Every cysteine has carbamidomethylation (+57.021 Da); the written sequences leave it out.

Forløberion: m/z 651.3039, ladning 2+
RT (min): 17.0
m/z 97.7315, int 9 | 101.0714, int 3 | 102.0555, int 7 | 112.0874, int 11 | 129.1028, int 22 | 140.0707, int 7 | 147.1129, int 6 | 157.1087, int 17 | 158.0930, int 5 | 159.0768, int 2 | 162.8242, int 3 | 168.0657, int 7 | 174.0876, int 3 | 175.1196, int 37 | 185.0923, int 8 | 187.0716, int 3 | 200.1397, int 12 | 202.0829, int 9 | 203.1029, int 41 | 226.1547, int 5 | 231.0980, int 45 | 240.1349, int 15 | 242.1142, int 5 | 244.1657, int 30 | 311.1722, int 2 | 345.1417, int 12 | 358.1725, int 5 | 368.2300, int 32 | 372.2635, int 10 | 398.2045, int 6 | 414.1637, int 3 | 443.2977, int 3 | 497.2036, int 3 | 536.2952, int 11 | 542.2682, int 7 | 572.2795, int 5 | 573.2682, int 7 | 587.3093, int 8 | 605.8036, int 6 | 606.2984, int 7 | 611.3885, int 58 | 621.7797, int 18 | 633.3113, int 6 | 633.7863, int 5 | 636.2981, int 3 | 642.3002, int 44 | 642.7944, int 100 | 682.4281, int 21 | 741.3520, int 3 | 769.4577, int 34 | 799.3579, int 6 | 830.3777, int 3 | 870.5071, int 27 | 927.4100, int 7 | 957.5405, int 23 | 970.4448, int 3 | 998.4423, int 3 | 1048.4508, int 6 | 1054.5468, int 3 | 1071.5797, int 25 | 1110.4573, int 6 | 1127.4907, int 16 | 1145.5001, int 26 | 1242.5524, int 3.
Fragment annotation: y1 +R = 175.1196, y10 = 1048.4508, y11 +P = 1145.5001, b6 = 542.2682, b8 +PC = 799.3579, b9 +Q = 927.4100, b10 +A = 998.4423, b11 +E = 1127.4907, y1-H2O = 157.1087, y1-NH3 = 158.0930, y3-NH3 = 358.1725, b11-NH3 = 1110.4573, parent-H2O²⁺ = 642.3002, parent-NH3²⁺ = 642.7944, SGG internal = 202.0829, immonium Q = 101.0714, immonium E = 102.0555, immonium R-NH3 = 112.0874
Putative IDs:
#1 RPSSGGPCQAER | 0.99
Modifications: only the fixed ones
Formula: C50H84N20O19S
Calculated monoisotopic mass: 1300.5942 Da
Intensity explained: 35%
Bonds covered: 7 of 11
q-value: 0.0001
Species: Mus musculus
Observed mass: 1300.593 Da
Stretches of unproven order: S3-G6, P7-C8
Likely interfering peptide: TENSTSAPAAKPK, 2+, precursor 651.34. Ions: y1 = 147.1129, b2 = 231.0980, y2 = 244.1657, b3 = 345.1417, y3 = 372.2635, y4 = 443.2977, y6 = 611.3885, y7 = 682.4281, y8 = 769.4577, y9 = 870.5071, y10 = 957.5405, y11 = 1071.5797

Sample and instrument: Biological source: Mus musculus. Sample details: material: whole brain; genotype: microglia-specific Grb2 knockout (Cx3cr1-Cre Grb2 fl/fl); health: hydrocephalus. Protease used: trypsin. Tandem mass spectra were obtained on Q Exactive Plus by means of HCD fragmentation.